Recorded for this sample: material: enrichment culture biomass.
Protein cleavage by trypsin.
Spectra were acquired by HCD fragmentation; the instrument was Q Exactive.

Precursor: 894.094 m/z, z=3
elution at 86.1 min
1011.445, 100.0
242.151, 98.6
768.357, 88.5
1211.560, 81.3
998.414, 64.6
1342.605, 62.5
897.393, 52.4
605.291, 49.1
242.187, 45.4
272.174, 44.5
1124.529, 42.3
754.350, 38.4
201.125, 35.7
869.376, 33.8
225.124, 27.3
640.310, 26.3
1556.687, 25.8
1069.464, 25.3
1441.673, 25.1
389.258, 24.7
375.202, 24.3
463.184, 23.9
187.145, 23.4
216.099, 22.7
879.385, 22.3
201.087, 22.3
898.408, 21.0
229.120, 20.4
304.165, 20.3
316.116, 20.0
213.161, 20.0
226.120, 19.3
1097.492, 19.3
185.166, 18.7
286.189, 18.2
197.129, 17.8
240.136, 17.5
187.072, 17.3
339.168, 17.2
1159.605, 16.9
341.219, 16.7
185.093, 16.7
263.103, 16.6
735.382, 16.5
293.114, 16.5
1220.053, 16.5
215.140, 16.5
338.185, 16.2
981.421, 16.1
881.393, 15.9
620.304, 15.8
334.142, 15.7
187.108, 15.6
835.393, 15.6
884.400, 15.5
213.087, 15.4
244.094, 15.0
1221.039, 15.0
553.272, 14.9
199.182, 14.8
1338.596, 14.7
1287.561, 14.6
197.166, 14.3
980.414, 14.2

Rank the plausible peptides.
IKFDAEYEKDVMSLNEYTEAER [confident, 99%]

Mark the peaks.
187.072 int(DA); 201.087 int(AE); 201.125 int(SL); 216.099 int(NE-28); 242.187 b2; 244.094 int(NE); 263.103 int(FD); 293.114 int(EY); 304.165 y2; 316.116 int(DAE); 334.142 int(FDA); 375.202 y3; 389.258 b3; 463.184 int(FDAE); 605.291 y5; 620.304 b10^2; 768.357 y6; 879.385 y7-18; 897.393 y7; 898.408 y15-18^2; 1011.445 y8; 1124.529 y9; 1211.560 y10; 1220.053 y20^2; 1342.605 y11; 1441.673 y12; 1556.687 y13

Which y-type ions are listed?
y2, y3, y5, y6, y7, y8, y9, y10, y11, y12, y13 and y20.

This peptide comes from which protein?
DevR family CRISPR-associated autoregulator (KSMBR1_0479, Q1Q4B5, Kuenenia stuttgartiensis), residues 85 to 106.

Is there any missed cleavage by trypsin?
2 altogether: after K2 and K9.